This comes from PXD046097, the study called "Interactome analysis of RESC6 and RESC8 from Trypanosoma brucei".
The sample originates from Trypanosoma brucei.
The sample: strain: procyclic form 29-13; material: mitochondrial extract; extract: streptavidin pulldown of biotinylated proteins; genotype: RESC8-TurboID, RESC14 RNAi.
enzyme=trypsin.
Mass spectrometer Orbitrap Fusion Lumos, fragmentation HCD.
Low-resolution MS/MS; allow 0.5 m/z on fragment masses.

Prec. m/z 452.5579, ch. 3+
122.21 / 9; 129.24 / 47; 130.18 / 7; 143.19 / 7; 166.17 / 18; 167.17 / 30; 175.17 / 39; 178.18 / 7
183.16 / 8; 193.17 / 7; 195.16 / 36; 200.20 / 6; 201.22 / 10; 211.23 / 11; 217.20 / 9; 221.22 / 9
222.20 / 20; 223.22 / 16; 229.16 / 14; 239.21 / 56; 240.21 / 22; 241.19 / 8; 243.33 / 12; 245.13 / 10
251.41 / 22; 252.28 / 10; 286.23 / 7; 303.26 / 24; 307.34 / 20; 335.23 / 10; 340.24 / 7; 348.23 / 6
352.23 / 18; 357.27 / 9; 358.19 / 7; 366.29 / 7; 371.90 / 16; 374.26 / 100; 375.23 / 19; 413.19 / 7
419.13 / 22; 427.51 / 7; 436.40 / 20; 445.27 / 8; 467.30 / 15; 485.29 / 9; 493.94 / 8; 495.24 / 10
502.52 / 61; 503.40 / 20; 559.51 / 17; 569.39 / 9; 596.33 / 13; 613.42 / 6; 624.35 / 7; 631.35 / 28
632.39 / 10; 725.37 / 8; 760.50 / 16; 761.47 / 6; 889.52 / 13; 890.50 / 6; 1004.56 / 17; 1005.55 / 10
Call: THLDEEEKAQR [0.99]
Theoretical neutral mass: 1354.6477 Da | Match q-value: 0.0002
What each peak is: 374.26: y3 | 502.52: y4 | 239.21: b2 | 175.17: y1 | 631.35: y5 | 303.26: y2 | 503.40: y4 iso1 | 436.40: y7-H2O 2+ | 375.23: y3 iso1 | 352.23: b3 | 1004.56: y8 | 559.51: y9 2+ | 760.50: y6 | 371.90: y6-H2O 2+ | 467.30: b4 | 889.52: y7 | 596.33: b5 | 211.23: a2 | 1005.55: y8 iso1 | 632.39: y5 iso1 | 221.22: b2-H2O | 357.27: y3-NH3 | 493.94: y8-H2O 2+ | 445.27: y7 2+ | 725.37: b6 | 286.23: y2-NH3 | 761.47: y6 iso1 | 890.50: y7 iso1 | 613.42: y5-H2O